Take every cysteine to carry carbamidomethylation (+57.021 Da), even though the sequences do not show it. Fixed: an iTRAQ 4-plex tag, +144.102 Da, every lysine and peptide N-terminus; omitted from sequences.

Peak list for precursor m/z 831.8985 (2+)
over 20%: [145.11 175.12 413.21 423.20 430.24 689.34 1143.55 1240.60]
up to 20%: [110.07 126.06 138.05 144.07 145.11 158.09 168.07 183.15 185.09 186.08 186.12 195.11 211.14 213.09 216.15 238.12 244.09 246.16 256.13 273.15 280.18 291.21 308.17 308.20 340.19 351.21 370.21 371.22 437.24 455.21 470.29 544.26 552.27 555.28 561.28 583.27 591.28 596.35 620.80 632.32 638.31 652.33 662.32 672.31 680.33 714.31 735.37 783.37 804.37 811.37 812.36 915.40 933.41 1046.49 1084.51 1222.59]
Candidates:
1. YDPPLEDGAMPSAR (confidence 99%)
Modifications: only the fixed ones
Formula: C69[13C]3H111N18[15N]O24S
Theoretical neutral mass: 1661.7841 Da
Mass error: -1.0 ppm
Explained intensity: 80%
Cleavages seen: 12 of 13
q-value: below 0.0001
From protein: F-actin-capping protein subunit beta (Capzb, P47757)
Order not fixed by the main ion series: P11-S12
Fragment matches:
ion	m/z
y7+	689.34
y12+	1240.60
b2+	423.20
y11+	1143.55
intact tag	145.11
y4-NH3+	413.21
y4+	430.24
y1+	175.12
b1+	308.17
y8+	804.37
y9+	933.41
y10+	1046.49
internal-PPLED	552.27
internal-PL-CO	183.15
y12++	620.80
internal-PPLE	437.24
a1+	280.18
internal-PLE	340.19
y12-H2O+	1222.59
internal-PL	211.14
internal-PPL	308.20
internal-PS	185.09
y2+	246.16
internal-PLED	455.21
y5+	561.28
y1-NH3+	158.09
internal-DGA	244.09
y9-H2O+	915.40
internal-PLEDGA	583.27
y5-NH3+	544.26
internal-PSA	256.13
b9-H2O+	1084.51
internal-PSA-H2O	238.12
y6+	632.32
internal-PP	195.11
internal-DP	213.09
y7-NH3+	672.31

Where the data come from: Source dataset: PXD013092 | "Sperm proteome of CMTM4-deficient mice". Taxon: Mus musculus. Recorded for this sample: material: sperm; itraq mix: Cmtm4 knockout and wild type. The proteins underwent trypsin digestion. The instrument used was Q Exactive.